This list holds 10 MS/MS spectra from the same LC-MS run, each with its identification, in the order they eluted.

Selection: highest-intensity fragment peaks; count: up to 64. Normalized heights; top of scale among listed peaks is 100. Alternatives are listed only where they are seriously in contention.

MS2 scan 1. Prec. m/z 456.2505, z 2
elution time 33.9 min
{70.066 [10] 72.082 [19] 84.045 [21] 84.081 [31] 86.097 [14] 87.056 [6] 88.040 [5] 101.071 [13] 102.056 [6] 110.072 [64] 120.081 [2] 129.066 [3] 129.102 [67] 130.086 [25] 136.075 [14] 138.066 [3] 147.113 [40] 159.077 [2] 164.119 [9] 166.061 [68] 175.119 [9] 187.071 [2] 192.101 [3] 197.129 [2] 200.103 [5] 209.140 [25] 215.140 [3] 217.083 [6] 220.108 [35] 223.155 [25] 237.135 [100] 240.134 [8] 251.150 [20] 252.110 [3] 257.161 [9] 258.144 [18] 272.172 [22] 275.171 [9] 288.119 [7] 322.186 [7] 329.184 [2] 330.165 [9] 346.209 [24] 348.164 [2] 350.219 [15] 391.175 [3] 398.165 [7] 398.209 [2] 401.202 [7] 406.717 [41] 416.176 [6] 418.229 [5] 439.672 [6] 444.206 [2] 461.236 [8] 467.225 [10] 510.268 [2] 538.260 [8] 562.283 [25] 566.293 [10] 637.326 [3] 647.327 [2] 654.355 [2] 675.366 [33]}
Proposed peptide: VHITDAQK
Chance of being right: 99%
Runners-up: none
PTMs: none
Elemental formula: C39H66N12O13
Calculated monoisotopic mass: 910.4872 Da
Precursor error: -0.9 ppm
Fragment assignments:
72.08  Imm-V
84.05  Imm-Q-17
84.08  Imm-K-17
86.10  Imm-L/I
88.04  Imm-D
101.07  Imm-Q
110.07  Imm-H
129.10  y(1)-18
130.09  y(1)-17
147.11  y(1)
159.08  int. DA-28
187.07  int. DA
197.13  int. IT-18
200.10  int. AQ
209.14  a(2)
215.14  int. IT
217.08  int. TD
223.16  int. HI-28
237.14  b(2)
251.15  int. HI
257.16  y(2)-18
258.14  y(2)-17
275.17  y(2)
288.12  int. TDA
329.18  y(3)-17
330.17  int. ITD
346.21  y(3)
350.22  b(3)
401.20  int. ITDA
406.72  y(7)^2
416.18  int. TDAQ
444.21  y(4)-17
461.24  y(4)
467.23  int. HITD
562.28  y(5)
566.29  b(5)
637.33  b(6)
675.37  y(6)

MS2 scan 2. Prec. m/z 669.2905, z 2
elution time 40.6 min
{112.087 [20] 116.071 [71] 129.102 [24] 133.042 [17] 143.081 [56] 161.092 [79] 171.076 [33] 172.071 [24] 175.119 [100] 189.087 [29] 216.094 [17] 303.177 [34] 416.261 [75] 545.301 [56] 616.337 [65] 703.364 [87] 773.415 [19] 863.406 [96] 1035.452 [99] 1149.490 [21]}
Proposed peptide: STNGDC(+57.02)SAELQR
Chance of being right: 99%
Runners-up: none
PTMs: carbamidomethylation on C6
Elemental formula: C50H84N18O23S
Calculated monoisotopic mass: 1336.5677 Da
Precursor error: -1.0 ppm
Species: Glycine max
Fragment assignments:
112.09  Imm-R-17
133.04  Imm-C(cam)
161.09  a(2)
171.08  b(2)-18
172.07  int. NG
175.12  y(1)
189.09  b(2)
303.18  y(2)
416.26  y(3)
545.30  y(4)
616.34  y(5)
703.36  y(6)
863.41  y(7)
1035.45  y(9)
1149.49  y(10)

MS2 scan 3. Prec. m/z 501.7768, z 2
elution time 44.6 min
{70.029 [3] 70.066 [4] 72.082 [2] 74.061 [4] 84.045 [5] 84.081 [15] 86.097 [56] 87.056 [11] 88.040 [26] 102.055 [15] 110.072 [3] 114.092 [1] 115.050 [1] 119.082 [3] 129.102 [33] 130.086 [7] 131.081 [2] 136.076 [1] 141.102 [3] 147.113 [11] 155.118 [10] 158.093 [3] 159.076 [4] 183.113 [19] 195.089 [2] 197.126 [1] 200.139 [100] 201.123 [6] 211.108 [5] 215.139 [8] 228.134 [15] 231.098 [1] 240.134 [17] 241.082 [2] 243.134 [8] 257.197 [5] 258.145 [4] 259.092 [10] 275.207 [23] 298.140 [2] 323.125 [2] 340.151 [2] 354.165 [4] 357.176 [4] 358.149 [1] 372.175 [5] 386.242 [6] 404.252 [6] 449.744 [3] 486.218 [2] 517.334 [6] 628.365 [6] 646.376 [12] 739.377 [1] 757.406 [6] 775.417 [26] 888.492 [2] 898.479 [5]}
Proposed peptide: NLEEIEKK
Chance of being right: 99%
Runners-up: none
PTMs: none
Elemental formula: C43H75N11O16
Calculated monoisotopic mass: 1001.5393 Da
Precursor error: -0.3 ppm
Fragment assignments:
84.05  Imm-E-18
84.08  Imm-K-17
86.10  Imm-L/I
87.06  a(1)
102.06  Imm-E
129.10  y(1)-18
130.09  y(1)-17
147.11  y(1)
200.14  a(2)
211.11  b(2)-17
215.14  int. LE-28
228.13  b(2)
231.10  int. EE-28
240.13  int. EK-18
241.08  int. EE-18
243.13  int. LE
257.20  y(2)-18
258.15  int. EK
259.09  int. EE
275.21  y(2)
340.15  b(3)-17
354.17  int. LEE-18
357.18  b(3)
372.18  int. LEE
386.24  y(3)-18
404.25  y(3)
486.22  b(4)
517.33  y(4)
628.37  y(5)-18
646.38  y(5)
757.41  y(6)-18
775.42  y(6)

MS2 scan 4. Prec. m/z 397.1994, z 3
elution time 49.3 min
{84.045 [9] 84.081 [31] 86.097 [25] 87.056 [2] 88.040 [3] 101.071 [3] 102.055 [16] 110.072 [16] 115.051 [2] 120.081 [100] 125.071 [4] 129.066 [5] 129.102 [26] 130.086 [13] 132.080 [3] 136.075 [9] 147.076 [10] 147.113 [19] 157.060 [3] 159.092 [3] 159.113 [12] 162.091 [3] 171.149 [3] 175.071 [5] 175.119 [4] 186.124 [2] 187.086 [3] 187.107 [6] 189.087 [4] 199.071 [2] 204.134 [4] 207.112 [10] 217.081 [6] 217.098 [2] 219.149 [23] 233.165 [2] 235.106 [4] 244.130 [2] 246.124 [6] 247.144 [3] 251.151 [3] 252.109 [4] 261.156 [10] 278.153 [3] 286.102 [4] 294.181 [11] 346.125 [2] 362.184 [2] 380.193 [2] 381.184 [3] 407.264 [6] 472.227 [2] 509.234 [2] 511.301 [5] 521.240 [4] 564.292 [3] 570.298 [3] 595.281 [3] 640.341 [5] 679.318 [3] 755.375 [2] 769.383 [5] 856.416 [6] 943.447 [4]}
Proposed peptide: VFSSEELHNK
Chance of being right: 99%
Runners-up: none
PTMs: none
Elemental formula: C52H80N14O18
Calculated monoisotopic mass: 1188.5775 Da
Precursor error: -0.9 ppm
Fragment assignments:
84.05  Imm-E-18
84.08  Imm-K-17
86.10  Imm-L/I
87.06  Imm-N
102.06  Imm-E
110.07  Imm-H
120.08  Imm-F
129.10  y(1)-18
130.09  y(1)-17
147.08  int. SS-28
147.11  y(1)
157.06  int. SS-18
175.07  int. SS
189.09  int. SE-28
199.07  int. SE-18
207.11  int. FS-28
217.08  int. SE
217.10  int. FS-18
219.15  a(2)
235.11  int. FS
244.13  y(2)-17
247.14  b(2)
251.15  int. LH
252.11  int. HN
261.16  y(2)
346.13  int. SEE
362.18  int. ELH-18
380.19  int. ELH
381.18  y(3)-17
472.23  y(8)^2
509.23  int. EELH
511.30  y(4)
640.34  y(5)
769.38  y(6)
856.42  y(7)
943.45  y(8)

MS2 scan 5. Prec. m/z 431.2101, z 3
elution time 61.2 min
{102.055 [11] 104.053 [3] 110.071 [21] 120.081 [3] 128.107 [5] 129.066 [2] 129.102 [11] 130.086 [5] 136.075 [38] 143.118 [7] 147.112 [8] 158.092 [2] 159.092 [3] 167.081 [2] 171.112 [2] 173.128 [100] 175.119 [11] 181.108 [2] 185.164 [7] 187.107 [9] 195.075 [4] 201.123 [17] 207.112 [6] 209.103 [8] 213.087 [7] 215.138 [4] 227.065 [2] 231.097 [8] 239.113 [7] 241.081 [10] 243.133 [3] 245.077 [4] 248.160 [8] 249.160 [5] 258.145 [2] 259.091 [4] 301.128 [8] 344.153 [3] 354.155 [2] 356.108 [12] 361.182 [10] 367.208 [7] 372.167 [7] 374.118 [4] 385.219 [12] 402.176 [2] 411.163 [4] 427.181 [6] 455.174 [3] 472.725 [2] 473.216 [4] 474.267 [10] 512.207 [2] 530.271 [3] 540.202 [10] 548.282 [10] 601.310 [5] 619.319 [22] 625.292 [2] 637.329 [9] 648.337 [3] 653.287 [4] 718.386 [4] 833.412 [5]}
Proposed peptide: SLEEDVAYHTK
Chance of being right: 99%
Runners-up: none
PTMs: none
Elemental formula: C56H86N14O21
Calculated monoisotopic mass: 1290.6092 Da
Precursor error: -0.6 ppm
Fragment assignments:
102.06  Imm-E
110.07  Imm-H
129.10  y(1)-18
130.09  y(1)-17
136.08  Imm-Y
143.12  int. VA-28
147.11  y(1)
171.11  int. VA
173.13  a(2)
201.12  b(2)
215.14  int. LE-28
227.07  int. ED-18
231.10  int. EE-28
239.11  int. HT
241.08  int. EE-18
243.13  int. LE
245.08  int. ED
248.16  y(2)
259.09  int. EE
301.13  int. YH
356.11  int. EED-18
367.21  y(3)-18
372.17  int. AYH
374.12  int. EED
385.22  y(3)
402.18  int. YHT
472.73  y(8)-18^2
473.22  y(8)-17^2
530.27  y(4)-18
548.28  y(4)
601.31  y(5)-18
619.32  y(5)
718.39  y(6)
833.41  y(7)

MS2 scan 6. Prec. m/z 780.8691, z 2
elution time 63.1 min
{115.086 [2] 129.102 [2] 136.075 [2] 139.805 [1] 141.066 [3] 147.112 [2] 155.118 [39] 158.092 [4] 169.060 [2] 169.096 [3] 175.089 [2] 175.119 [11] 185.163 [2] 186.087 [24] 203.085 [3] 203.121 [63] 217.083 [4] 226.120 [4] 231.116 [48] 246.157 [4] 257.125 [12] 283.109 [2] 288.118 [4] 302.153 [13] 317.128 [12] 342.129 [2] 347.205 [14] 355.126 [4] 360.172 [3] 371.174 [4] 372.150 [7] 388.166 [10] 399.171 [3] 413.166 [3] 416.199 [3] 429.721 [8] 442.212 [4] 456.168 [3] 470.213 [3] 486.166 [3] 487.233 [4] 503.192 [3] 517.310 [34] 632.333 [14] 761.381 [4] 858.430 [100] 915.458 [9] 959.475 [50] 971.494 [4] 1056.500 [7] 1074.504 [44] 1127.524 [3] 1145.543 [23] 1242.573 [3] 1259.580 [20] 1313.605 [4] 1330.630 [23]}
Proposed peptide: VMANADTPEDAVTAR
Chance of being right: 99%
Runners-up: none
PTMs: none
Elemental formula: C63H105N19O25S
Calculated monoisotopic mass: 1559.7250 Da
Precursor error: -0.8 ppm
Fragment assignments:
158.09  y(1)-17
175.09  int. MA-28
175.12  y(1)
186.09  int. AN
203.09  int. MA
203.12  a(2)
217.08  int. DT
231.12  b(2)
246.16  y(2)
257.13  int. ANA
288.12  int. ADT
302.15  b(3)
317.13  int. MAN
342.13  int. PED
347.21  y(3)
372.15  int. ANAD
388.17  int. MANA
399.17  b(4)-17
413.17  int. PEDA
416.20  b(4)
429.72  y(8)^2
470.21  b(5)-17
487.23  b(5)
517.31  y(5)
632.33  y(6)
761.38  y(7)
858.43  y(8)
959.48  y(9)
1056.50  y(10)-18
1074.50  y(10)
1127.52  y(11)-18
1145.54  y(11)
1242.57  y(12)-17
1259.58  y(12)
1313.61  y(13)-17
1330.63  y(13)

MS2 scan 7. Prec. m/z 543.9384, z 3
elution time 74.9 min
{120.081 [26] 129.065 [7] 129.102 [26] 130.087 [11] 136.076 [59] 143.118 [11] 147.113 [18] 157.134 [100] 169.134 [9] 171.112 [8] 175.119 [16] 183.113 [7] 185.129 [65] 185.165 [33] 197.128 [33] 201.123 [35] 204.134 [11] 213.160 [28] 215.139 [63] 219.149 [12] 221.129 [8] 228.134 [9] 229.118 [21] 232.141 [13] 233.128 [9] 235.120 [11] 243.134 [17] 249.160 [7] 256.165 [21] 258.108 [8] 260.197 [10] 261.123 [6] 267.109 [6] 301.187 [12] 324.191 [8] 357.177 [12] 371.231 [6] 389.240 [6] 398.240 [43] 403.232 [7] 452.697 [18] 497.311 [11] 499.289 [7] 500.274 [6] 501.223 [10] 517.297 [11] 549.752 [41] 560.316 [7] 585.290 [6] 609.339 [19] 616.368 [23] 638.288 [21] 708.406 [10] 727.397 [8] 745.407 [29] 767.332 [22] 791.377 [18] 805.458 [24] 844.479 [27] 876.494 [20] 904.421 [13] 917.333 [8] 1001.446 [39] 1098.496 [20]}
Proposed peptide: ALAIYPPHEGGYEGR
Chance of being right: 99%
Runners-up: none
PTMs: none
Elemental formula: C74H108N20O22
Calculated monoisotopic mass: 1628.7947 Da
Precursor error: -0.8 ppm
Fragment assignments:
136.08  Imm-Y
157.13  a(2)
175.12  y(1)
185.13  b(2)
232.14  y(2)
256.17  b(3)
452.70  y(8)^2
501.22  y(9)^2
549.75  y(10)^2
638.29  y(6)
708.41  b(7)-18
767.33  y(7)
1001.45  y(9)
1098.50  y(10)

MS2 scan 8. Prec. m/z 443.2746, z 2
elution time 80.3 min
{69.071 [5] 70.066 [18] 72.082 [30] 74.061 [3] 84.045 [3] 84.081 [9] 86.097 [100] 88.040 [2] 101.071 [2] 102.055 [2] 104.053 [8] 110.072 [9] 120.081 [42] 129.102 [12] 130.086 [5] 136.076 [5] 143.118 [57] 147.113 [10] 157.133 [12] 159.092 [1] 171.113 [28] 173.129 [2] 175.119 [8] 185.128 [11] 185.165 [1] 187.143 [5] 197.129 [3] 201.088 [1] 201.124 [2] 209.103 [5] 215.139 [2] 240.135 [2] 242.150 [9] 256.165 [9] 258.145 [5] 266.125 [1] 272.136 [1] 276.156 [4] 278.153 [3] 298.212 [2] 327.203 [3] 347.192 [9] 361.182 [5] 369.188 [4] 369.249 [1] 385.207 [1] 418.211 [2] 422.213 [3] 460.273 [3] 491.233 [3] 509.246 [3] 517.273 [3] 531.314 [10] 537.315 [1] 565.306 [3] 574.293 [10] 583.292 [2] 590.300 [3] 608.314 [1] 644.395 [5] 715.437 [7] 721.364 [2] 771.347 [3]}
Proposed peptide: GLALALAEK
Chance of being right: 99%
Runners-up: none
PTMs: none
Elemental formula: C40H72N10O12
Calculated monoisotopic mass: 884.5331 Da
Precursor error: +1.7 ppm
Fragment assignments:
84.05  Imm-E-18
84.08  Imm-K-17
86.10  Imm-L/I
102.06  Imm-E
129.10  y(1)-18
130.09  y(1)-17
143.12  a(2)
147.11  y(1)
157.13  int. LA-28
171.11  b(2)
185.13  int. LA
201.09  int. AE
242.15  b(3)
256.17  int. ALA
258.15  y(2)-18
276.16  y(2)
298.21  int. LAL
347.19  y(3)
369.25  int. LALA
385.21  int. ALAE
460.27  y(4)
531.31  y(5)
644.40  y(6)
715.44  y(7)

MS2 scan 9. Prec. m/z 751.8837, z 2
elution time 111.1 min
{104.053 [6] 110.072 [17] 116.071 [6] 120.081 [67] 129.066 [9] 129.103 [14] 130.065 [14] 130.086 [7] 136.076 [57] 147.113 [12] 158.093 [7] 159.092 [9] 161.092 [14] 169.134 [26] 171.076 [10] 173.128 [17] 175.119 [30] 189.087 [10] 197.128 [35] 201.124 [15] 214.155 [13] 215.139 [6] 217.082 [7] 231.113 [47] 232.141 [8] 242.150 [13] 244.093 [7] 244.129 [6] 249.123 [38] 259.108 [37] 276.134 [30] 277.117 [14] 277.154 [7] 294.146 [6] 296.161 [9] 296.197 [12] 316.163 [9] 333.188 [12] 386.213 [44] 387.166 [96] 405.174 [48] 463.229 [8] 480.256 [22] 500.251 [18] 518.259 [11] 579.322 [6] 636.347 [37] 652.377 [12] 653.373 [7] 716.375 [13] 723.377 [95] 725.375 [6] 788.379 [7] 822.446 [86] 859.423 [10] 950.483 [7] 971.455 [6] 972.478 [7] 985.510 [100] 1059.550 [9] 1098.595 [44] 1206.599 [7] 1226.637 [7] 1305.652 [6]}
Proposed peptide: EFQLYVSGVFTGR
Chance of being right: 99%
Runners-up: none
PTMs: none
Elemental formula: C70H103N17O20
Calculated monoisotopic mass: 1501.7565 Da
Precursor error: -2.4 ppm
Fragment assignments:
120.08  Imm-F
136.08  Imm-Y
158.09  y(1)-17
175.12  y(1)
214.16  int. QL-28
232.14  y(2)
242.15  int. QL
244.13  int. VSG
249.12  a(2)
259.11  b(2)-18
276.13  int. FQ
277.12  b(2)
277.15  int. LY
316.16  y(3)-17
333.19  y(3)
387.17  b(3)-18
405.17  b(3)
463.23  y(4)-17
480.26  y(4)
500.25  b(4)-18
518.26  b(4)
579.32  y(5)
636.35  y(6)
723.38  y(7)
822.45  y(8)
985.51  y(9)
1098.60  y(10)

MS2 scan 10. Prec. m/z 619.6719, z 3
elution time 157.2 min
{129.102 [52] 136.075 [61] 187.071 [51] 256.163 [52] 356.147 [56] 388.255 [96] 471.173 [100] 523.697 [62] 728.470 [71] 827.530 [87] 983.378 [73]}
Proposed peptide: ADFPEEDLLVNLLAAVK
Chance of being right: 90%
Runners-up: none
PTMs: none
Elemental formula: C85H137N19O27
Calculated monoisotopic mass: 1855.9931 Da
Precursor error: +0.4 ppm
Fragment assignments:
129.10  y(1)-18
187.07  b(2)
356.15  int. PEE
388.26  y(4)
471.17  int. PEED
728.47  y(7)
827.53  y(8)

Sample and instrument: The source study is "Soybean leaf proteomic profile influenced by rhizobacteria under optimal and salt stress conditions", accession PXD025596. Organism(s): Glycine max. Recorded for this sample: material: leaf; setting: growth chamber, vermiculite; time: 28 days after planting. Digest: trypsin. Spectra from Q Exactive HF.